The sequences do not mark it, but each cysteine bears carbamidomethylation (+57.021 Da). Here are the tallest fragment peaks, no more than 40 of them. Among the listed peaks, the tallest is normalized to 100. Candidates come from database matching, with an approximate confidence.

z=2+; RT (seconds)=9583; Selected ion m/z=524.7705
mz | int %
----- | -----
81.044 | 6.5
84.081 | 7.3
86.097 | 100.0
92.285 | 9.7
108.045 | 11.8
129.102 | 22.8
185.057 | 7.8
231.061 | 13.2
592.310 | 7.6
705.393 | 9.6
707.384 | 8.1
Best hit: DDLLNSLMK
Assignment confidence: 0.90
Measured neutral mass: 1047.526 Da
Fragment annotation: 592.310 (y5), 705.393 (y6), 231.061 (b2), 129.102 (y1-H2O), 84.081 (immonium K-NH3), 86.097 (immonium L/I)

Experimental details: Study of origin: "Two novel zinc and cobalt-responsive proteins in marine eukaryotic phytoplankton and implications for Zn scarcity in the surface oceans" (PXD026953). The study asks how marine diatoms respond at the proteome level to scarce zinc and cobalt, and identifies two Zn/Co responsive proteins (ZCRP-A and ZCRP-B). In this dataset, Thalassiosira pseudonana cultures grown with added zinc (no cobalt) or with a range of added cobalt (no zinc) were analysed by label-free global proteomics. Conditions of this sample: organism: Thalassiosira pseudonana; strain: CCMP1335; material: whole cells; treatment: zinc added (no cobalt); time: log phase; medium: EDTA-buffered trace metal seawater medium. Digestion protease: trypsin. The spectra were recorded on Q Exactive.